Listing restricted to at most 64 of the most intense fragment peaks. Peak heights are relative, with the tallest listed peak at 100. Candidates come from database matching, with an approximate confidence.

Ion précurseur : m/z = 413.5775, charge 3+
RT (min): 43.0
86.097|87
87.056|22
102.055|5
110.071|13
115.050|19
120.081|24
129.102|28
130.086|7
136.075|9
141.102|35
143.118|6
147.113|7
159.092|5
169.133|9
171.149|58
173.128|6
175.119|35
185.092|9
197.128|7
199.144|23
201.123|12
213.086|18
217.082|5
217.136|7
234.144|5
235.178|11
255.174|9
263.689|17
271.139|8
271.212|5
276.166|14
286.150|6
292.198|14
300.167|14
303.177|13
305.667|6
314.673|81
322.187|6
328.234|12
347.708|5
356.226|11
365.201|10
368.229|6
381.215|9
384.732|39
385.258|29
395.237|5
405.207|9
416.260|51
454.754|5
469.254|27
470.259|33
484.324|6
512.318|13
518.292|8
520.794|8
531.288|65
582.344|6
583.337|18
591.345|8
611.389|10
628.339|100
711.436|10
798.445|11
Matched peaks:
86.097: imm. L/I
171.149: a2
175.119: y1
185.092: internal PD-CO
199.144: b2
213.086: internal PD
286.150: y2-NH3
300.167: internal K(gg)G
303.177: y2
305.667: y5-H2O++
314.673: y5++
416.260: y3
512.318: internal VK(gg)GL
520.794: y8++
531.288: y4
611.389: b5
628.339: y5
798.445: y7
Plausible peptides: {"VVK(gg)GLPDLQR": "almost certain, 99%"}
Mods: a diglycine remnant of ubiquitin on K3
Theoretical neutral mass: 1237.7143 Da
Explained intensity: 52%
From protein: Acetoacetyl-CoA synthetase (Aacs, Q9D2R0)
Protein's organism: Mus musculus

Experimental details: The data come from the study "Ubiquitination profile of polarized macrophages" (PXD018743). Organism of origin: Mus musculus. Sample conditions: material: macrophages; treatment: vehicle (PBS); extract: K-ε-GG ubiquitin remnant peptide enrichment. Protease for the digest: trypsin. Instrument and fragmentation method: Q Exactive, HCD.